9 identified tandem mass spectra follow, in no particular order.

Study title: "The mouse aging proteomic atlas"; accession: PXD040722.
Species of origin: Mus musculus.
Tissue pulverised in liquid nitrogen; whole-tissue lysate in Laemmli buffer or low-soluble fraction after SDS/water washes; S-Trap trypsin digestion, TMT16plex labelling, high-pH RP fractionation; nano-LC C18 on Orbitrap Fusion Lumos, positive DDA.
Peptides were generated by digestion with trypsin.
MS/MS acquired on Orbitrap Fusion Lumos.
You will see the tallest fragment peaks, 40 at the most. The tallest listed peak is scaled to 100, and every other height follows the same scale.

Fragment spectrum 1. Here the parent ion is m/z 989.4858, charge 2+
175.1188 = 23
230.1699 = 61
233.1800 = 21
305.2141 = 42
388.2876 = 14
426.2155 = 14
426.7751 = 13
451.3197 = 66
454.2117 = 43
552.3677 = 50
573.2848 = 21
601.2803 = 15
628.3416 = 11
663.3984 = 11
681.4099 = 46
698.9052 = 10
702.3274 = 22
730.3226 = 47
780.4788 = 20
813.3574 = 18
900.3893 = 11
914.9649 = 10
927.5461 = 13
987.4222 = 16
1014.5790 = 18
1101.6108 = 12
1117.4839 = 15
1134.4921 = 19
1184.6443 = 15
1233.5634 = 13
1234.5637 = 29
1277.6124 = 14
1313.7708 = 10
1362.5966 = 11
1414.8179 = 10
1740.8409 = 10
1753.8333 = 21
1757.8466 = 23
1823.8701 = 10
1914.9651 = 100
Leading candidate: [+304.2071]-C[+45.9877]FEM[+15.9949]SSFVETK[+304.2071]
Assignment confidence: 90%
Neutral mass: 1976.957 Da
Ion assignments:
175.1188 = 23 [unknown]
230.1699 = 61 [unknown]
233.1800 = 21 [unknown]
305.2141 = 42 [intact tag]
388.2876 = 14 [unknown]
426.2155 = 14 [a1+]
426.7751 = 13 [unknown]
451.3197 = 66 [y1+]
454.2117 = 43 [b1+]
552.3677 = 50 [y2+]
573.2848 = 21 [a2+]
601.2803 = 15 [b2+]
628.3416 = 11 [unknown]
663.3984 = 11 [y3-H2O+]
681.4099 = 46 [y3+]
698.9052 = 10 [unknown]
702.3274 = 22 [a3+]
730.3226 = 47 [b3+]
780.4788 = 20 [y4+]
813.3574 = 18 [b4-CH4SO+]
900.3893 = 11 [b5-CH4SO+]
914.9649 = 10 [unknown]
927.5461 = 13 [y5+]
987.4222 = 16 [b6-CH4SO+]
1014.5790 = 18 [y6+]
1101.6108 = 12 [y7+]
1117.4839 = 15 [unknown]
1134.4921 = 19 [b7-CH4SO+]
1184.6443 = 15 [y8-CH4SO+]
1233.5634 = 13 [b8-CH4SO+]
1234.5637 = 29 [unknown]
1277.6124 = 14 [unknown]
1313.7708 = 10 [unknown]
1362.5966 = 11 [b9-CH4SO+]
1414.8179 = 10 [unknown]
1740.8409 = 10 [unknown]
1753.8333 = 21 [unknown]
1757.8466 = 23 [unknown]
1823.8701 = 10 [unknown]
1914.9651 = 100 [unknown]

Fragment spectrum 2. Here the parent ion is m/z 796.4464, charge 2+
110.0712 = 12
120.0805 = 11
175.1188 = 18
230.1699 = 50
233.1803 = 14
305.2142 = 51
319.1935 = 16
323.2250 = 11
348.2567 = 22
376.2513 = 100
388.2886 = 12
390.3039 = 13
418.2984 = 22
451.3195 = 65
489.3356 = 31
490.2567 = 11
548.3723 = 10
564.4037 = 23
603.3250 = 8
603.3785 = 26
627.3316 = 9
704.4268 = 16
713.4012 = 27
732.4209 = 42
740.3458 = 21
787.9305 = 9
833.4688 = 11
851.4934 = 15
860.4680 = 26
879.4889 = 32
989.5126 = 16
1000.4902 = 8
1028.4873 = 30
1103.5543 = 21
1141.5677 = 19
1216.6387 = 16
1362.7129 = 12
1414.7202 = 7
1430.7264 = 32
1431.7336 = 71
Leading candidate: [+304.2071]-AINEFC[+45.9877]LK[+304.2071]
Assignment confidence: 90%
Neutral mass: 1590.878 Da
Ion assignments:
110.0712 = 12 [unknown]
120.0805 = 11 [immonium F]
175.1188 = 18 [unknown]
230.1699 = 50 [unknown]
233.1803 = 14 [unknown]
305.2142 = 51 [intact tag]
319.1935 = 16 [unknown]
323.2250 = 11 [unknown]
348.2567 = 22 [a1+]
376.2513 = 100 [b1+]
388.2886 = 12 [unknown]
390.3039 = 13 [unknown]
418.2984 = 22 [unknown]
451.3195 = 65 [y1+]
489.3356 = 31 [b2+]
490.2567 = 11 [unknown]
548.3723 = 10 [unknown]
564.4037 = 23 [y2+]
603.3250 = 8 [unknown]
603.3785 = 26 [b3+]
627.3316 = 9 [unknown]
704.4268 = 16 [a4+]
713.4012 = 27 [y3+]
732.4209 = 42 [b4+]
740.3458 = 21 [unknown]
787.9305 = 9 [precursor-NH3++]
833.4688 = 11 [unknown]
851.4934 = 15 [a5+]
860.4680 = 26 [y4+]
879.4889 = 32 [b5+]
989.5126 = 16 [y5+]
1000.4902 = 8 [a6+]
1028.4873 = 30 [b6+]
1103.5543 = 21 [y6+]
1141.5677 = 19 [b7+]
1216.6387 = 16 [y7+]
1362.7129 = 12 [unknown]
1414.7202 = 7 [unknown]
1430.7264 = 32 [unknown]
1431.7336 = 71 [unknown]

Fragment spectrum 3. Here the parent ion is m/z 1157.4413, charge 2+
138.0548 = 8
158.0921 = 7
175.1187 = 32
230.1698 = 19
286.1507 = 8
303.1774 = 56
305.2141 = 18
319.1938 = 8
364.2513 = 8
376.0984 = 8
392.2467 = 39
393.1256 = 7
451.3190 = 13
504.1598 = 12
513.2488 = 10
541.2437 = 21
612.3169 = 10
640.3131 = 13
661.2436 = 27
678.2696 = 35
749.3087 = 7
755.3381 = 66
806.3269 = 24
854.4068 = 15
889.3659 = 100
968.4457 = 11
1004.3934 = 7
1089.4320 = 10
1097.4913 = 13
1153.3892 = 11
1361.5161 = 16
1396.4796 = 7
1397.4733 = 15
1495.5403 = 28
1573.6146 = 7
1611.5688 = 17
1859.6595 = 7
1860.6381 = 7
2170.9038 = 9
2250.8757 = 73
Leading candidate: [+304.2071]-SC[+45.9877]VDVNEC[+45.9877]DM[+15.9949]GAPC[+45.9877]EQR
Assignment confidence: 90%
Neutral mass: 2312.868 Da
Ion assignments:
138.0548 = 8 [unknown]
158.0921 = 7 [y1-NH3+]
175.1187 = 32 [y1+]
230.1698 = 19 [unknown]
286.1507 = 8 [y2-NH3+]
303.1774 = 56 [y2+]
305.2141 = 18 [intact tag]
319.1938 = 8 [unknown]
364.2513 = 8 [a1+]
376.0984 = 8 [internal PC[+45.9877]E]
392.2467 = 39 [b1+]
393.1256 = 7 [unknown]
451.3190 = 13 [unknown]
504.1598 = 12 [internal PC[+45.9877]EQ]
513.2488 = 10 [a2+]
541.2437 = 21 [b2+]
612.3169 = 10 [a3+]
640.3131 = 13 [b3+]
661.2436 = 27 [y5-NH3+]
678.2696 = 35 [y5+]
749.3087 = 7 [y6+]
755.3381 = 66 [b4+]
806.3269 = 24 [y7+]
854.4068 = 15 [b5+]
889.3659 = 100 [y8-CH4SO+]
968.4457 = 11 [b6+]
1004.3934 = 7 [y9-CH4SO+]
1089.4320 = 10 [unknown]
1097.4913 = 13 [b7+]
1153.3892 = 11 [y10-CH4SO+]
1361.5161 = 16 [b9+]
1396.4796 = 7 [y12-CH4SO+]
1397.4733 = 15 [unknown]
1495.5403 = 28 [y13-CH4SO+]
1573.6146 = 7 [unknown]
1611.5688 = 17 [unknown]
1859.6595 = 7 [unknown]
1860.6381 = 7 [unknown]
2170.9038 = 9 [unknown]
2250.8757 = 73 [unknown]

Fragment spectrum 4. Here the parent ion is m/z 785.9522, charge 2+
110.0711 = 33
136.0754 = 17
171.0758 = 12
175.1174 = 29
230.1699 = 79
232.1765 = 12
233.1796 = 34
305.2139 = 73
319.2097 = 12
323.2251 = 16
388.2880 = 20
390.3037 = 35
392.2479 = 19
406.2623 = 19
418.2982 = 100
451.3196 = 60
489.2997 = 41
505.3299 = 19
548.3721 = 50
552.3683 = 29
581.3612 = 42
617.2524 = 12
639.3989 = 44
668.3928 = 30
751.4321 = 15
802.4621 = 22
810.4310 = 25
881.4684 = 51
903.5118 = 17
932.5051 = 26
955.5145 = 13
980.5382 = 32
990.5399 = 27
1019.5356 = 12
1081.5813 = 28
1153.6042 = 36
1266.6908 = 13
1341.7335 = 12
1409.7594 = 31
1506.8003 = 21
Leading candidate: [+304.2071]-LYSTYSTK[+304.2071]
Assignment confidence: 99%
Molecular formula: C60[13C]14H117N11[15N]4O21; Intensity explained: 48%; Neutral mass: 1569.890 Da
Ion assignments:
110.0711 = 33 [unknown]
136.0754 = 17 [immonium Y]
171.0758 = 12 [unknown]
175.1174 = 29 [unknown]
230.1699 = 79 [unknown]
232.1765 = 12 [unknown]
233.1796 = 34 [unknown]
305.2139 = 73 [intact tag]
319.2097 = 12 [unknown]
323.2251 = 16 [unknown]
388.2880 = 20 [unknown]
390.3037 = 35 [a1+]
392.2479 = 19 [unknown]
406.2623 = 19 [unknown]
418.2982 = 100 [b1+]
451.3196 = 60 [y1+]
489.2997 = 41 [unknown]
505.3299 = 19 [unknown]
548.3721 = 50 [unknown]
552.3683 = 29 [y2+]
581.3612 = 42 [b2+]
617.2524 = 12 [unknown]
639.3989 = 44 [y3+]
668.3928 = 30 [b3+]
751.4321 = 15 [b4-H2O+]
802.4621 = 22 [y4+]
810.4310 = 25 [unknown]
881.4684 = 51 [unknown]
903.5118 = 17 [y5+]
932.5051 = 26 [b5+]
955.5145 = 13 [unknown]
980.5382 = 32 [unknown]
990.5399 = 27 [y6+]
1019.5356 = 12 [b6+]
1081.5813 = 28 [unknown]
1153.6042 = 36 [y7+]
1266.6908 = 13 [unknown]
1341.7335 = 12 [unknown]
1409.7594 = 31 [unknown]
1506.8003 = 21 [unknown]

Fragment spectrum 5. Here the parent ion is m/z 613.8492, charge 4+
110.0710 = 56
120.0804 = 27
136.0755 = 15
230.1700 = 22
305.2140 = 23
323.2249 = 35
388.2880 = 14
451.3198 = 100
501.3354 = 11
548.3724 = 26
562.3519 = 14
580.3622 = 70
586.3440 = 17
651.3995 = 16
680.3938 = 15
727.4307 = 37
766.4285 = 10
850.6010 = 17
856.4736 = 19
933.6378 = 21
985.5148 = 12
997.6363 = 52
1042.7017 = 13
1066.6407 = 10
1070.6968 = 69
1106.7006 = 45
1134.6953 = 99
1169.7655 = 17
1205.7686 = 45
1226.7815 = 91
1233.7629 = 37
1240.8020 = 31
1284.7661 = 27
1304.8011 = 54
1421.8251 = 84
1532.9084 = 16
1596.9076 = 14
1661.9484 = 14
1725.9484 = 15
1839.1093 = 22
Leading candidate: [+304.2071]-K[+304.2071]LM[+15.9949]HVAYEEFEK[+304.2071]
Assignment confidence: 99%
Molecular formula: C94[13C]21H181N19[15N]6O30S; Intensity explained: 69%; Neutral mass: 2451.368 Da
Ion assignments:
110.0710 = 56 [immonium H]
120.0804 = 27 [immonium F]
136.0755 = 15 [immonium Y]
230.1700 = 22 [unknown]
305.2140 = 23 [intact tag]
323.2249 = 35 [unknown]
388.2880 = 14 [unknown]
451.3198 = 100 [y1+]
501.3354 = 11 [unknown]
548.3724 = 26 [unknown]
562.3519 = 14 [y2-H2O+]
580.3622 = 70 [y2+]
586.3440 = 17 [unknown]
651.3995 = 16 [unknown]
680.3938 = 15 [unknown]
727.4307 = 37 [y3+]
766.4285 = 10 [unknown]
850.6010 = 17 [b2+]
856.4736 = 19 [y4+]
933.6378 = 21 [b3-CH4SO+]
985.5148 = 12 [y5+]
997.6363 = 52 [b3+]
1042.7017 = 13 [unknown]
1066.6407 = 10 [unknown]
1070.6968 = 69 [b4-CH4SO+]
1106.7006 = 45 [a4+]
1134.6953 = 99 [b4+]
1169.7655 = 17 [b5-CH4SO+]
1205.7686 = 45 [a5+]
1226.7815 = 91 [unknown]
1233.7629 = 37 [b5+]
1240.8020 = 31 [b6-CH4SO+]
1284.7661 = 27 [unknown]
1304.8011 = 54 [b6+]
1421.8251 = 84 [unknown]
1532.9084 = 16 [b8-CH4SO+]
1596.9076 = 14 [b8+]
1661.9484 = 14 [b9-CH4SO+]
1725.9484 = 15 [b9+]
1839.1093 = 22 [unknown]

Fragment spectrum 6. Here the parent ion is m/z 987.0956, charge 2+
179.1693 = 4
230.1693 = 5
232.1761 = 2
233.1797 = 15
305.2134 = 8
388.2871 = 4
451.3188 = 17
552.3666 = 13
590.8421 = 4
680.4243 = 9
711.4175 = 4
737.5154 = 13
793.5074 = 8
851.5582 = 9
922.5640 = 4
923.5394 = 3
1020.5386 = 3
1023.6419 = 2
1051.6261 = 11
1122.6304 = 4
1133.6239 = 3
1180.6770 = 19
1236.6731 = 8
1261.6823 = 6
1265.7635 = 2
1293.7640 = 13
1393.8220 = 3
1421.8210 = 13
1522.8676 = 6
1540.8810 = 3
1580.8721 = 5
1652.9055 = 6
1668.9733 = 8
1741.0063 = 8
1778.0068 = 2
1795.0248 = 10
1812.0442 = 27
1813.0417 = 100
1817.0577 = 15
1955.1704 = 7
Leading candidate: [+304.2071]-K[+304.2071]NAEELQTK[+304.2071]
Assignment confidence: 99%
Molecular formula: C68[13C]21H152N16[15N]6O26; Intensity explained: 37%; Neutral mass: 1972.177 Da
Ion assignments:
179.1693 = 4 [unknown]
230.1693 = 5 [unknown]
232.1761 = 2 [unknown]
233.1797 = 15 [unknown]
305.2134 = 8 [intact tag]
388.2871 = 4 [unknown]
451.3188 = 17 [y1+]
552.3666 = 13 [y2+]
590.8421 = 4 [b5++]
680.4243 = 9 [y3+]
711.4175 = 4 [b7++]
737.5154 = 13 [b1+]
793.5074 = 8 [y4+]
851.5582 = 9 [b2+]
922.5640 = 4 [unknown]
923.5394 = 3 [unknown]
1020.5386 = 3 [unknown]
1023.6419 = 2 [unknown]
1051.6261 = 11 [unknown]
1122.6304 = 4 [y7+]
1133.6239 = 3 [unknown]
1180.6770 = 19 [b5+]
1236.6731 = 8 [y8+]
1261.6823 = 6 [unknown]
1265.7635 = 2 [a6+]
1293.7640 = 13 [b6+]
1393.8220 = 3 [a7+]
1421.8210 = 13 [b7+]
1522.8676 = 6 [b8+]
1540.8810 = 3 [unknown]
1580.8721 = 5 [unknown]
1652.9055 = 6 [unknown]
1668.9733 = 8 [unknown]
1741.0063 = 8 [unknown]
1778.0068 = 2 [unknown]
1795.0248 = 10 [unknown]
1812.0442 = 27 [unknown]
1813.0417 = 100 [unknown]
1817.0577 = 15 [unknown]
1955.1704 = 7 [unknown]

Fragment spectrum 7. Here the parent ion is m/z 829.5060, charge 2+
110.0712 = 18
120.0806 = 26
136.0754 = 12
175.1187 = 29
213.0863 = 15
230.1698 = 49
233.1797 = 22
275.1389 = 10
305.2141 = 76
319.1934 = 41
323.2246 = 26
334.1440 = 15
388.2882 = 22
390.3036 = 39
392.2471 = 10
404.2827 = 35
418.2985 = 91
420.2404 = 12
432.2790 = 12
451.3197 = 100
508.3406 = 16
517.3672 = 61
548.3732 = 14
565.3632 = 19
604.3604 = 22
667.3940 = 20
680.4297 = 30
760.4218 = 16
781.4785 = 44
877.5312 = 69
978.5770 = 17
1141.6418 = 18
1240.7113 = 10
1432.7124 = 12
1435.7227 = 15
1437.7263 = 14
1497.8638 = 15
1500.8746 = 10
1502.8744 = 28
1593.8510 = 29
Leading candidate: [+304.2071]-LVYTPLTDK[+304.2071]
Assignment confidence: 99%
Molecular formula: C65[13C]14H130N12[15N]4O21; Intensity explained: 51%; Neutral mass: 1656.997 Da
Ion assignments:
110.0712 = 18 [unknown]
120.0806 = 26 [unknown]
136.0754 = 12 [immonium Y]
175.1187 = 29 [unknown]
213.0863 = 15 [unknown]
230.1698 = 49 [unknown]
233.1797 = 22 [unknown]
275.1389 = 10 [unknown]
305.2141 = 76 [intact tag]
319.1934 = 41 [unknown]
323.2246 = 26 [unknown]
334.1440 = 15 [unknown]
388.2882 = 22 [unknown]
390.3036 = 39 [a1+]
392.2471 = 10 [unknown]
404.2827 = 35 [unknown]
418.2985 = 91 [b1+]
420.2404 = 12 [unknown]
432.2790 = 12 [unknown]
451.3197 = 100 [y1+]
508.3406 = 16 [unknown]
517.3672 = 61 [b2+]
548.3732 = 14 [unknown]
565.3632 = 19 [unknown]
604.3604 = 22 [unknown]
667.3940 = 20 [y3+]
680.4297 = 30 [b3+]
760.4218 = 16 [unknown]
781.4785 = 44 [b4+]
877.5312 = 69 [y5+]
978.5770 = 17 [y6+]
1141.6418 = 18 [y7+]
1240.7113 = 10 [y8+]
1432.7124 = 12 [unknown]
1435.7227 = 15 [unknown]
1437.7263 = 14 [unknown]
1497.8638 = 15 [unknown]
1500.8746 = 10 [unknown]
1502.8744 = 28 [unknown]
1593.8510 = 29 [unknown]

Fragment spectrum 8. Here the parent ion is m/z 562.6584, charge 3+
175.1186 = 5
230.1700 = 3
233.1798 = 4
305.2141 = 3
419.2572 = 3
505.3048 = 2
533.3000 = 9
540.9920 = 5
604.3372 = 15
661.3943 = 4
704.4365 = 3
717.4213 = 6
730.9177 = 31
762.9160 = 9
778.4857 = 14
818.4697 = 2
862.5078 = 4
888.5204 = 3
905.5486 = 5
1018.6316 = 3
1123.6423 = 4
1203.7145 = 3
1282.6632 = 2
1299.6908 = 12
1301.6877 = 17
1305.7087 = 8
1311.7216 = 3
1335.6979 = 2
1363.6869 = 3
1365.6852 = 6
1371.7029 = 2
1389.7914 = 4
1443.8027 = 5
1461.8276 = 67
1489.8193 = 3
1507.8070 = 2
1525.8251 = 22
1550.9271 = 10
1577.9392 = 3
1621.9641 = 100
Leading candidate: [+304.2071]-NNAITM[+15.9949]NK[+304.2071]R
Assignment confidence: 90%
Molecular formula: C58[13C]14H126N18[15N]4O21S; Intensity explained: 15%; Neutral mass: 1684.953 Da
Ion assignments:
175.1186 = 5 [y1+]
230.1700 = 3 [unknown]
233.1798 = 4 [unknown]
305.2141 = 3 [intact tag]
419.2572 = 3 [b1+]
505.3048 = 2 [a2+]
533.3000 = 9 [b2+]
540.9920 = 5 [unknown]
604.3372 = 15 [b3+]
661.3943 = 4 [unknown]
704.4365 = 3 [y3-NH3+]
717.4213 = 6 [b4+]
730.9177 = 31 [unknown]
762.9160 = 9 [unknown]
778.4857 = 14 [unknown]
818.4697 = 2 [b5+]
862.5078 = 4 [unknown]
888.5204 = 3 [unknown]
905.5486 = 5 [y5-CH4SO+]
1018.6316 = 3 [y6-CH4SO+]
1123.6423 = 4 [unknown]
1203.7145 = 3 [y8-CH4SO+]
1282.6632 = 2 [unknown]
1299.6908 = 12 [unknown]
1301.6877 = 17 [unknown]
1305.7087 = 8 [unknown]
1311.7216 = 3 [unknown]
1335.6979 = 2 [unknown]
1363.6869 = 3 [unknown]
1365.6852 = 6 [unknown]
1371.7029 = 2 [unknown]
1389.7914 = 4 [unknown]
1443.8027 = 5 [unknown]
1461.8276 = 67 [unknown]
1489.8193 = 3 [unknown]
1507.8070 = 2 [unknown]
1525.8251 = 22 [unknown]
1550.9271 = 10 [unknown]
1577.9392 = 3 [unknown]
1621.9641 = 100 [unknown]

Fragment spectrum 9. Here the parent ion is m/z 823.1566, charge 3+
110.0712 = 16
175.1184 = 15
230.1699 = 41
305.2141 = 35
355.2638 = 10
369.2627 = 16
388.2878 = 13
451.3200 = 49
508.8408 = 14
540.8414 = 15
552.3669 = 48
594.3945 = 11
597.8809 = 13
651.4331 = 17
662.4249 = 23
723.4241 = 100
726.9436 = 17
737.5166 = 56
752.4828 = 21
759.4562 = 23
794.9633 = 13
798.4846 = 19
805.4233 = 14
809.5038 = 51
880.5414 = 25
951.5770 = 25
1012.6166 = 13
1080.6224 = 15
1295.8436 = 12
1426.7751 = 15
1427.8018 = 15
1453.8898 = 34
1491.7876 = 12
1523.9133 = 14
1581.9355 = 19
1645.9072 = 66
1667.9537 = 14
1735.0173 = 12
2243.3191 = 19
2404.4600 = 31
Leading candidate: [+304.2071]-K[+304.2071]PM[+15.9949]VLGHEAAGTVTK[+304.2071]
Assignment confidence: 99%
Molecular formula: C91[13C]21H190N22[15N]6O30S; Intensity explained: 41%; Neutral mass: 2466.448 Da
Ion assignments:
110.0712 = 16 [immonium H]
175.1184 = 15 [unknown]
230.1699 = 41 [unknown]
305.2141 = 35 [intact tag]
355.2638 = 10 [unknown]
369.2627 = 16 [b1++]
388.2878 = 13 [unknown]
451.3200 = 49 [y1+]
508.8408 = 14 [unknown]
540.8414 = 15 [b4++]
552.3669 = 48 [y2+]
594.3945 = 11 [unknown]
597.8809 = 13 [unknown]
651.4331 = 17 [y3+]
662.4249 = 23 [unknown]
723.4241 = 100 [unknown]
726.9436 = 17 [unknown]
737.5166 = 56 [b1+]
752.4828 = 21 [y4+]
759.4562 = 23 [unknown]
794.9633 = 13 [unknown]
798.4846 = 19 [unknown]
805.4233 = 14 [unknown]
809.5038 = 51 [y5+]
880.5414 = 25 [y6+]
951.5770 = 25 [y7+]
1012.6166 = 13 [unknown]
1080.6224 = 15 [y8+]
1295.8436 = 12 [unknown]
1426.7751 = 15 [unknown]
1427.8018 = 15 [unknown]
1453.8898 = 34 [unknown]
1491.7876 = 12 [unknown]
1523.9133 = 14 [b9-CH4SO+]
1581.9355 = 19 [unknown]
1645.9072 = 66 [unknown]
1667.9537 = 14 [unknown]
1735.0173 = 12 [unknown]
2243.3191 = 19 [unknown]
2404.4600 = 31 [unknown]